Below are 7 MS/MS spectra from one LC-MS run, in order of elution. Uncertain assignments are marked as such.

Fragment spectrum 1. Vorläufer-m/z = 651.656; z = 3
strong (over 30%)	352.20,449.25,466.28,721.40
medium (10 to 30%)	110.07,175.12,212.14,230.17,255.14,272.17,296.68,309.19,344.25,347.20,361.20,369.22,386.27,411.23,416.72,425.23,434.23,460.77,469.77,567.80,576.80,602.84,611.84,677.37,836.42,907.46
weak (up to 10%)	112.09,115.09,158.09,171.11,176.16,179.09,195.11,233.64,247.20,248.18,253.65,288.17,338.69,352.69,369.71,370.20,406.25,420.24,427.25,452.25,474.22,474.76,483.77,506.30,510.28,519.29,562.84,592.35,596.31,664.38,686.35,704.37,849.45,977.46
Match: [TMT6plex]-RHS[Phospho]EQVAN[Deamidated]GPTPPPR
Reliability: 90%
Mods: a TMT 6/10/11-plex tag on the N-terminus, phosphorylation on S3 and deamidation on N8; Explained intensity: 65%; Backbone bonds with an ion: 11 of 14; Source protein: Protein FAM83G (FAM83G, A6ND36); Species: Homo sapiens; Neutral mass: 1951.946 Da
Fragment assignments:
110.07  Imm-H
112.09  Imm-R-NH3
158.09  y1-NH3
171.11  internal VA
175.12  y1
195.11  internal PP
230.17  whole tag
233.64  y4²⁺
253.65  b2-NH3²⁺
255.14  y2-NH3
272.17  y2
296.68  b3-H3PO4²⁺
352.20  y3-NH3
352.69  y7-NH3²⁺
361.20  y7²⁺
369.22  y3
386.27  b1
425.23  b5-H3PO4²⁺
449.25  y4-NH3
466.28  y4
474.22  b5²⁺
474.76  b6-H3PO4²⁺
506.30  b2-NH3
510.28  b7-H3PO4²⁺
567.80  y11²⁺
592.35  b3-H3PO4
596.31  b9-H3PO4²⁺
664.38  y6
704.37  y7-NH3
721.40  y7
836.42  y8
849.45  b5-H3PO4
907.46  y9

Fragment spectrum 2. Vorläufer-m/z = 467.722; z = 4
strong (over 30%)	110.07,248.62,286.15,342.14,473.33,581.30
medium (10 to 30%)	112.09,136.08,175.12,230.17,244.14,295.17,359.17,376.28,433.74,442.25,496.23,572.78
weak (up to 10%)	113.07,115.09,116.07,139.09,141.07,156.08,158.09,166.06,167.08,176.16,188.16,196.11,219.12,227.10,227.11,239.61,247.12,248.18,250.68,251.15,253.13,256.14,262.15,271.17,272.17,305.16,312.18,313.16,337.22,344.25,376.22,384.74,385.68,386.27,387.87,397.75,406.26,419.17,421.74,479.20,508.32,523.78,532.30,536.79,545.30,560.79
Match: [TMT6plex]-RRPEDYDIHN[Deamidated]S[Phospho]R
Reliability: 90%
Mods: a TMT 6/10/11-plex tag on the N-terminus, deamidation on N10 and phosphorylation on S11; Explained intensity: 57%; Backbone bonds with an ion: 6 of 11; Source protein: YTH domain-containing protein 1 (YTHDC1, Q96MU7); Species: Homo sapiens; Neutral mass: 1866.859 Da
Fragment assignments:
110.07  Imm-H
112.09  Imm-R-NH3
136.08  Imm-Y
158.09  y1-NH3
175.12  y1
227.10  internal PE
230.17  whole tag
244.14  y2-H3PO4
248.62  y4-H3PO4²⁺
251.15  internal IH
295.17  b5³⁺
305.16  y5-H3PO4²⁺
359.17  y3-H3PO4
376.22  b4-NH3²⁺
384.74  b4²⁺
386.27  b1
387.87  b7³⁺
433.74  b5-NH3²⁺
442.25  b5²⁺
496.23  y4-H3PO4
523.78  b6²⁺
572.78  b7-NH3²⁺
581.30  b7²⁺

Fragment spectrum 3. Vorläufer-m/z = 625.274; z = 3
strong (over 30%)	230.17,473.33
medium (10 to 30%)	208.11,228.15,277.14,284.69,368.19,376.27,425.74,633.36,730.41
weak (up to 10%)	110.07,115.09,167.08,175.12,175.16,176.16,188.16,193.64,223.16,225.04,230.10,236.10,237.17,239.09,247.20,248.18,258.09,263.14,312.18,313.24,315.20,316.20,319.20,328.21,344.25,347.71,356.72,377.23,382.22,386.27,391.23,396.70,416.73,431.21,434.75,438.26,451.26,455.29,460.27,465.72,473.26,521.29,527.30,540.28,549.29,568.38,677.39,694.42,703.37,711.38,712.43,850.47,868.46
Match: [TMT6plex]-RS[Phospho]LSGS[Phospho]S[Phospho]PC[Carbamidomethyl]PK[TMT6plex]
Reliability: 75%
Competing matches: [TMT6plex]-RS[Phospho]LS[Phospho]GSS[Phospho]PC[Carbamidomethyl]PK[TMT6plex] 15%; [TMT6plex]-RS[Phospho]LS[Phospho]GS[Phospho]SPC[Carbamidomethyl]PK[TMT6plex] 5%
Source protein: Serine/arginine repetitive matrix protein 2 (SRRM2, Q9UQ35); Species: Homo sapiens; Neutral mass: 1872.800 Da
Fragment assignments (first sequence):
193.64  b1²⁺
228.15  b2-H3PO4²⁺
230.10  internal PC[Carbamidomethyl]-CO
230.17  whole tag
237.17  y2²⁺
258.09  internal PC[Carbamidomethyl]
277.14  b2²⁺
284.69  b3-H3PO4²⁺
328.21  b4-H3PO4²⁺
356.72  b5-H3PO4²⁺
368.19  b4-H2O²⁺
376.27  y1
386.27  b1
396.70  b5-H2O²⁺
455.29  b2-H3PO4
473.33  y2
568.38  b3-H3PO4
633.36  y3
712.43  b5-H3PO4
730.41  y4

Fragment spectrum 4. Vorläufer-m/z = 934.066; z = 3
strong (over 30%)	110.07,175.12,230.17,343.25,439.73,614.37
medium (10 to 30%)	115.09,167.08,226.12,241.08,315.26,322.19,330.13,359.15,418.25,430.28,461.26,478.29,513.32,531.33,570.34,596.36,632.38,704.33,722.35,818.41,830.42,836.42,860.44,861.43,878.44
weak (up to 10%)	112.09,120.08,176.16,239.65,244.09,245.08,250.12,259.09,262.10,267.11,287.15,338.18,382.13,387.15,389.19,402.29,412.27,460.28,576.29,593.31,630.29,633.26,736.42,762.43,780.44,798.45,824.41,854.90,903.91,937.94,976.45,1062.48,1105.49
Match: [TMT6plex]-LSTTPS[Phospho]PTS[Phospho]S[Phospho]LHEDGVEDFRR
Reliability: 35%
Competing matches: [TMT6plex]-LSTTPS[Phospho]PT[Phospho]S[Phospho]SLHEDGVEDFRR 30%; [TMT6plex]-LSTTPS[Phospho]PT[Phospho]SS[Phospho]LHEDGVEDFRR 25%
Source protein: TOX high mobility group box family member 4 (TOX4, O94842); Species: Homo sapiens; Neutral mass: 2799.176 Da
Fragment assignments (first sequence):
110.07  Imm-H
112.09  Imm-R-NH3
120.08  Imm-F
175.12  y1
230.17  whole tag
239.65  y3²⁺
245.08  internal ED
267.11  internal HE
315.26  a1
343.25  b1
382.13  internal HED
402.29  a2
412.27  b2-H2O
430.28  b2
439.73  y7²⁺
460.28  y3-H2O
461.26  y3-NH3
478.29  y3
513.32  b3-H2O
531.33  b3
576.29  y4-NH3
593.31  y4
614.37  b4-H2O
630.29  y10²⁺
632.38  b4
798.45  b6-H3PO4
860.44  y7-H2O
878.44  y7
976.45  y8-NH3
1105.49  y9-NH3

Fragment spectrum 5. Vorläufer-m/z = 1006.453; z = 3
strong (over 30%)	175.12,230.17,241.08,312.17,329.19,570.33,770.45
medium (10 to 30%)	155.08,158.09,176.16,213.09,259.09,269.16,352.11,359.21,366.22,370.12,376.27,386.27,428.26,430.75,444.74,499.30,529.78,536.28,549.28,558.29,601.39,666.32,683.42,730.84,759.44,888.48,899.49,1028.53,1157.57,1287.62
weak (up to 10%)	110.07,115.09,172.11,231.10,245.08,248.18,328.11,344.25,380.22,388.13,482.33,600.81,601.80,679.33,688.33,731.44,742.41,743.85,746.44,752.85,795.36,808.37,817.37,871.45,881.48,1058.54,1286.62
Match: [TMT6plex]-RIMEETS[Phospho]GMEEEEEEESIAAVPGR
Reliability: 70%
Competing matches: [TMT6plex]-RIMEET[Phospho]SGMEEEEEEESIAAVPGR 30%
Source protein: Bromodomain adjacent to zinc finger domain protein 2A (BAZ2A, Q9UIF9); Species: Homo sapiens; Neutral mass: 3016.337 Da
Fragment assignments (first sequence):
155.08  internal PG
158.09  y1-NH3
175.12  y1
213.09  internal ET-H2O
230.17  whole tag
231.10  internal ET
241.08  internal EE-H2O
259.09  internal EE
312.17  y3-NH3
329.19  y3
370.12  internal EEE-H2O
380.22  b4²⁺
386.27  b1
388.13  internal EEE
428.26  y4
444.74  b5²⁺
482.33  b2-NH3
499.30  y5
529.78  b7-H3PO4²⁺
558.29  b8-H3PO4²⁺
570.33  y6
683.42  y7
688.33  b10-H3PO4²⁺
731.44  a4
742.41  b4-NH3
752.85  b11-H3PO4²⁺
759.44  b4
770.45  y8
817.37  b12-H3PO4²⁺
871.45  b5-NH3
881.48  y9-H2O
888.48  b5
899.49  y9
1028.53  y10
1058.54  b7-H3PO4
1157.57  y11
1286.62  y12
1287.62  y12 isotope

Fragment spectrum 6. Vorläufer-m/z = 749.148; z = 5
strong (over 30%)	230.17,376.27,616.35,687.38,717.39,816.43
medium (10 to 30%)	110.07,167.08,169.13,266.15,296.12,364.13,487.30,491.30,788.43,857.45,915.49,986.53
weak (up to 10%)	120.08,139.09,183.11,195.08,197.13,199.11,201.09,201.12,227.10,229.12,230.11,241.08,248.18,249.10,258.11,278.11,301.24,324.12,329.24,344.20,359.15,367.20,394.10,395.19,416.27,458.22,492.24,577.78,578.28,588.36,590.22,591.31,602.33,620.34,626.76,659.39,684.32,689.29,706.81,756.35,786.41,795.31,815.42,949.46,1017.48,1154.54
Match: [TMT6plex]-VSAEAEVAPVS[Phospho]PEVTQEVVEEHC[Carbamidomethyl]AS[Phospho]PEDK[TMT6plex] at M+1
Reliability: 85%
Competing matches: [TMT6plex]-VSAEAEVAPVSPEVT[Phospho]QEVVEEHC[Carbamidomethyl]AS[Phospho]PEDK[TMT6plex] at M+1 10%
Mods: a TMT 6/10/11-plex tag on the N-terminus, phosphorylation on S11, carbamidomethylation on C23, phosphorylation on S25 and a TMT 6/10/11-plex tag on K29; Explained intensity: 84%; Backbone bonds with an ion: 13 of 28; Source protein: Microtubule-associated protein 1B (MAP1B, P46821); Species: Homo sapiens; Neutral mass: 3740.704 Da (M+1 peak)
Fragment assignments (first sequence):
110.07  Imm-H
169.13  internal PV-CO
183.11  internal VT-H2O
197.13  internal PV
199.11  internal PE-CO
201.09  internal AE
201.12  internal VT
227.10  internal PE
229.12  internal EV
230.11  internal TQ
230.17  whole tag
258.11  internal QE
301.24  a1
329.24  b1
359.15  internal TQE
364.13  internal PVS[Phospho]
376.27  y1
394.10  internal S[Phospho]PE
416.27  b2
458.22  internal EVTQ
487.30  b3
491.30  y2
577.78  y8-H3PO4²⁺
578.28  y8-H3PO4²⁺ isotope
588.36  a4
590.22  internal PVS[Phospho]PE
602.33  y3-H2O
616.35  b4
620.34  y3
626.76  y8²⁺
659.39  a5
687.38  b5
689.29  internal PVS[Phospho]PEV
706.81  y10-H3PO4²⁺
717.39  y4
756.35  y11-H3PO4²⁺
786.41  y5-H3PO4
788.43  a6
816.43  b6
857.45  y6-H3PO4
915.49  b7
986.53  b8
1017.48  y7-H3PO4
1154.54  y8-H3PO4

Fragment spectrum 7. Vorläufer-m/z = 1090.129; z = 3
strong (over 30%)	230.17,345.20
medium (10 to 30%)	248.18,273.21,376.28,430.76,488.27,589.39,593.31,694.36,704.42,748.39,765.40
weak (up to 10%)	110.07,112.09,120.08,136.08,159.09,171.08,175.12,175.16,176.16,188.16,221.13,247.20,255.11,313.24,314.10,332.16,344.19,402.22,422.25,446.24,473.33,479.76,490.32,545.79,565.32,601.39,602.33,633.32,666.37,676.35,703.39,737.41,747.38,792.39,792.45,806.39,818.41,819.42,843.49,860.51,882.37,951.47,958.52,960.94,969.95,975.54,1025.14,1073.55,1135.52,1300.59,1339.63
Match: [TMT6plex]-N[Deamidated]T[Phospho]FT[Phospho]AWSDEESDYEIDDRDVNK[TMT6plex]
Reliability: 35%
Competing matches: [TMT6plex]-NTFTAWS[Phospho]DEES[Phospho]DYEIDDRDVNK[TMT6plex] at M+1 25%
Neutral mass: 3267.365 Da
Fragment assignments (first sequence):
112.09  Imm-R-NH3
120.08  Imm-F
136.08  Imm-Y
159.09  Imm-W
230.17  whole tag
344.19  y4-NH3²⁺
345.20  b1
376.28  y1
422.25  y5-NH3²⁺
430.76  y5²⁺
479.76  y6-NH3²⁺
488.27  y6²⁺
490.32  y2
545.79  y7²⁺
589.39  y3
602.33  y8²⁺
704.42  y4
748.39  y10²⁺
843.49  y5-NH3
860.51  y5
958.52  y6-NH3
969.95  y14-NH3²⁺
975.54  y6
1073.55  y7-NH3

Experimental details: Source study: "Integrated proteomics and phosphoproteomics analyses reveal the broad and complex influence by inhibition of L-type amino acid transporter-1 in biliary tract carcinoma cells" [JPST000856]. Species sampled: Homo sapiens. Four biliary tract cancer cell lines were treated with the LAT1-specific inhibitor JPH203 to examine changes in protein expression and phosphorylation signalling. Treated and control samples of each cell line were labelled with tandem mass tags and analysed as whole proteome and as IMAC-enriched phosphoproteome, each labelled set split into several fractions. Recorded for this sample: strain: KKU-213; material: biliary tract cancer cells; extract: IMAC phosphopeptide enrichment. Protease used: trypsin. Note that the instrument was Q Exactive.